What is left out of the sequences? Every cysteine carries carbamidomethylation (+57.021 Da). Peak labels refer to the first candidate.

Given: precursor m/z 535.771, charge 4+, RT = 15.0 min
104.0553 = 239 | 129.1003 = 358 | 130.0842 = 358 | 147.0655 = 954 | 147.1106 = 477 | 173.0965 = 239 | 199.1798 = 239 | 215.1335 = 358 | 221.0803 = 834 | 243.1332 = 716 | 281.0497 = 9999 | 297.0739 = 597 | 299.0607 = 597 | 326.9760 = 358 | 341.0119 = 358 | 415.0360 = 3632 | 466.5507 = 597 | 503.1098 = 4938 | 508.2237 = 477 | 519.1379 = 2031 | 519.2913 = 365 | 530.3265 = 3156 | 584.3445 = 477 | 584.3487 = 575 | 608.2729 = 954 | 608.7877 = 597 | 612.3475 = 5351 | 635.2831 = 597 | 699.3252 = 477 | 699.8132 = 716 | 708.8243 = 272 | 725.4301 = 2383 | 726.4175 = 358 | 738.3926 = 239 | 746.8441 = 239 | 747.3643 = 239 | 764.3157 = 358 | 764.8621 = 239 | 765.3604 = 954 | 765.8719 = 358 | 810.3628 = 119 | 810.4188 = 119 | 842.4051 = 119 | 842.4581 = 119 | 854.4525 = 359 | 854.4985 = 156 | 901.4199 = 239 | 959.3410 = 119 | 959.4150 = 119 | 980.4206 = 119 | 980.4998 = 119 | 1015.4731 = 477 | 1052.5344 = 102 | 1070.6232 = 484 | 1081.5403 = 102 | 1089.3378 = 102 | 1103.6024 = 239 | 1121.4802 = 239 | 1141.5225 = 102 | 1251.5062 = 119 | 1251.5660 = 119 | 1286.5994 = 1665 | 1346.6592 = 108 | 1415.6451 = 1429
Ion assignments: immonium M (104.0553), y1-NH3 (130.0842), y1 (147.1106), y8++ (508.2237), a6 (584.3487), y10++ (608.2729), b6 (612.3475), y11-NH3++ (635.2831), y12-H2O++ (699.3252), y12-NH3++ (699.8132), b7 (725.4301), y13++ (764.8621), y11 (1286.5994), y12 (1415.6451)
Proposed sequence: AIRDGVIEASINHEHGYMK
Match confidence: probable, 90%
PTMs: none; Formula: C92H146N28O29S; Calculated mass: 2139.0531 Da; Intensity explained: 29%; Bond coverage: 6 of 18; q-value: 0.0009; Neutral mass: 2139.055 Da

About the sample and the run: Conditions of this sample: organism: Schwanniomyces etchellsii; strain: CECT 11406; material: yeast cells. The proteins underwent trypsin digestion. Source instrument: TripleTOF 6600+.